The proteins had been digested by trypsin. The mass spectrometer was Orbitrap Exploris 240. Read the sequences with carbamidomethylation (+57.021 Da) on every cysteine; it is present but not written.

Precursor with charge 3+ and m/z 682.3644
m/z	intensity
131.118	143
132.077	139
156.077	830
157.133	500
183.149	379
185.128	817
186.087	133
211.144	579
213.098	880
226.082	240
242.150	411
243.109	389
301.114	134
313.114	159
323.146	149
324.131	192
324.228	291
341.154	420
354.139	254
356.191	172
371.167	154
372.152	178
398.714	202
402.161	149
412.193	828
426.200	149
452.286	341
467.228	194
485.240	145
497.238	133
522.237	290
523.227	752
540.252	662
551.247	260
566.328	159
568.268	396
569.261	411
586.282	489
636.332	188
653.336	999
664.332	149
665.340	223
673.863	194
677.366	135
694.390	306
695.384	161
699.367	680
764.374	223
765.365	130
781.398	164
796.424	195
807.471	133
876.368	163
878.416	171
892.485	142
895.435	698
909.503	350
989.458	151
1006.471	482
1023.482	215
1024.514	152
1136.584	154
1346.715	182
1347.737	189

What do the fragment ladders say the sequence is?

In neutral form, the 3+ precursor at m/z 682.3644 has a mass of 2044.071 Da.

Series: y; read from: C-terminus; start: water plus a proton (19.018):
y1 156.077: +137.059 = H
y2 213.098: +57.021 = G
y3 341.154: +128.056 = Q
y4 412.193: +71.039 = A
y5 540.252: +128.059 = Q
y6 653.336: +113.084 = L/I
y7 781.398: +128.062 = Q
y8 895.435: +114.037 = N
y10 1136.584: +241.149 = tentatively L/I + Q, order unknown
y12 1346.715: +210.131 = tentatively L/I + P, order unknown
From the last y ion up to MH+: 698.36 = a gap, left open

b series, read from the N-terminus, starting from a proton (1.007):
b2 185.128: +184.121 = tentatively A + L/I, order unknown
b? 485.240: +300.112 = tentatively H + Y, or N + W, order unknown
b? 586.282: +101.042 = T
b? 699.367: +113.085 = L/I
b? 796.424: +97.057 = P
b? 909.503: +113.079 = L/I

So far the sequence reads [184.121 Da][300.112 Da]TLPL[241.149 Da]NQLQAQGH, with masses in place of the unread parts. Any L could be I.

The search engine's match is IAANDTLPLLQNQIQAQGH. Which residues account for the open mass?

The gap of 184.121 is IA, calculated 184.121.
The gap of 300.112 is AND, calculated 300.107.
The gap of 241.149 is LQ, calculated 241.143.
Calculated mass 2044.070 Da; observed 2044.071 Da.

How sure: 0.99
Peak assignments:
653.336 → y6
213.098 → y2
156.077 → y1
412.193 → y4
185.128 → b2
523.227 → y5-NH3
895.435 → y8
699.367 → b7
540.252 → y5
211.144 → internal-LP
157.133 → a2
586.282 → b6
1006.471 → y9-NH3
341.154 → y3
569.261 → b6-NH3
242.150 → internal-LQ
568.268 → b6-H2O
243.109 → internal-QN
183.149 → internal-LP-CO
909.503 → b9
452.286 → internal-PLLQ
694.390 → internal-PLLQNQ
324.228 → internal-LPL
764.374 → y7-NH3
796.424 → b8
467.228 → b5-H2O
673.863 → y12²⁺
324.131 → y3-NH3
1346.715 → y12
372.152 → internal-AAND
356.191 → internal-LQN
878.416 → y8-NH3
781.398 → y7
566.328 → internal-PLLQN
371.167 → internal-QNQ
1136.584 → y10
323.146 → y3-H2O
402.161 → internal-ANDT
485.240 → b5
301.114 → internal-AND
186.087 → internal-AN